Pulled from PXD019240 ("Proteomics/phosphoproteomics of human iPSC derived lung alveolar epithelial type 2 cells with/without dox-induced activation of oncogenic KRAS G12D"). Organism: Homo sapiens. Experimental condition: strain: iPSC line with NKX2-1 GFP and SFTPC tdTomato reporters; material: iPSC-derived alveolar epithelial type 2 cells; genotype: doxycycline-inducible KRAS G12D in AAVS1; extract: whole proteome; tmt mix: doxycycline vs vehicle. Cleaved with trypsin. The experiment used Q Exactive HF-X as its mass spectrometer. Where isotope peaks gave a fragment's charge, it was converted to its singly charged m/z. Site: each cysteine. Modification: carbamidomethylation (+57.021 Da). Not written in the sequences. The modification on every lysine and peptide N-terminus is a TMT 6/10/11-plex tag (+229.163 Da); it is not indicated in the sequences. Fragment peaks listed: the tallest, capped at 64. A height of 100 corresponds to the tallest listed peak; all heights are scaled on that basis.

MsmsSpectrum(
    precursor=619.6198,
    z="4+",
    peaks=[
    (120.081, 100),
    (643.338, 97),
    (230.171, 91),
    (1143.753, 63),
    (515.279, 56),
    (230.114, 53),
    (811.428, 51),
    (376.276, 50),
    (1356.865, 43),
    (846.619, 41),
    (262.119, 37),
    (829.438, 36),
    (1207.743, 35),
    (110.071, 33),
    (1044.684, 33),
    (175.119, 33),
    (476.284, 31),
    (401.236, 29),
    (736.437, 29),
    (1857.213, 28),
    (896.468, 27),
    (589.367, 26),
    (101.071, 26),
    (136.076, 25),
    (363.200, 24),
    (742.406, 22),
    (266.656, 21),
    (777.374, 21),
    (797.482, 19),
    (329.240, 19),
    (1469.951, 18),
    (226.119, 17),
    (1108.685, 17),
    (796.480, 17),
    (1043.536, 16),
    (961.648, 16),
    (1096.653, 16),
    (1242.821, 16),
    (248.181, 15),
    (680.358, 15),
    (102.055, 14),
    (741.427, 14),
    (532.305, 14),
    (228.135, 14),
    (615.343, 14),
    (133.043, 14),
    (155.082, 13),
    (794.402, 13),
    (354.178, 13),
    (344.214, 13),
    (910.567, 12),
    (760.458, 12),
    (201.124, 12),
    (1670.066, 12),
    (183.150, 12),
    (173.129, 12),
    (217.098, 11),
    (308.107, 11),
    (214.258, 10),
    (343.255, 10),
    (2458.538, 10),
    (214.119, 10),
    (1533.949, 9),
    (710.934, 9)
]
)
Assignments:
m/z 643.338: b(5)
m/z 230.171: tag ion
m/z 1143.753: y(6)-CH4SO
m/z 515.279: b(4)
m/z 811.428: b(7)-H2O
m/z 376.276: y(1)
m/z 1356.865: y(8)-CH4SO
m/z 846.619: y(3)
m/z 829.438: b(7)
m/z 1207.743: y(6)
m/z 1044.684: y(5)-CH4SO
m/z 401.236: b(3)
m/z 101.071: Imm-Q
m/z 742.406: b(6)
m/z 1469.951: y(9)-CH4SO
m/z 1108.685: y(5)
m/z 961.648: y(4)
m/z 1242.821: y(7)-CH4SO
m/z 615.343: a(5)
m/z 344.214: b(2)
m/z 1670.066: y(11)-CH4SO
m/z 1533.949: y(9)
m/z 710.934: y(8)^2
Rank 1: GGGNQVSLLNVVM(ox)DLKK [very strong]
Mods: oxidation on M13
Molecular formula: C100[13C]12H194N25[15N]3O31S
Theoretical neutral mass: 2474.4499 Da
Protein: Chromodomain-helicase-DNA-binding protein 4 (CHD4, Q14839)
Residues: 1001-1017